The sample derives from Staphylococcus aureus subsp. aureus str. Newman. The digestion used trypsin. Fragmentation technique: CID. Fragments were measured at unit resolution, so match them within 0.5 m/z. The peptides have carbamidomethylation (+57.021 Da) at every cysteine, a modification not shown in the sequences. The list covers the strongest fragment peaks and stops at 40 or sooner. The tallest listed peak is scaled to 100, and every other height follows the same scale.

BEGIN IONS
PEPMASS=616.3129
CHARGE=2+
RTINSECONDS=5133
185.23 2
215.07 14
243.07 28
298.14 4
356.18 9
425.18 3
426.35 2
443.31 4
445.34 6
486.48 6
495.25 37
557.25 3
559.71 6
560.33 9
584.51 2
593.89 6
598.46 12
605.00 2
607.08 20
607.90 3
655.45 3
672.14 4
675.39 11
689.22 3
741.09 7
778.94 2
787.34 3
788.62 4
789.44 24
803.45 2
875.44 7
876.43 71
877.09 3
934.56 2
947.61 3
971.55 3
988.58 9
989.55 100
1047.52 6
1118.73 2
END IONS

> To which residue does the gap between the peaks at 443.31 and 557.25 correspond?
Spacing 113.94 -> asparagine (N), residue mass 114.04.

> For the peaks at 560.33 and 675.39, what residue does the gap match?
The difference is 115.06, which corresponds to aspartate (D), residue mass 115.03.

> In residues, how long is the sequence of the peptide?
It contains 10 residues.

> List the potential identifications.
LEISNDDFIR(+10)
Match confidence: near certain, 99%
Alternatives: none

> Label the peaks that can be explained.
y1 at 185.23 | a2 at 215.07 | b2 at 243.07 | y2 at 298.14 | b3 at 356.18 | b4-H2O at 425.18 | b4 at 443.31 | y3 at 445.34 | y8(2+) at 495.25 | b5 at 557.25 | y9(2+) at 559.71 | y4 at 560.33 | prec-H2O(2+) at 607.08 | b6-NH3 at 655.45 | y5 at 675.39 | b7 at 787.34 | y6 at 789.44 | y7 at 876.43 | b8 at 934.56 | y8-H2O at 971.55 | y8 at 989.55 | b9 at 1047.52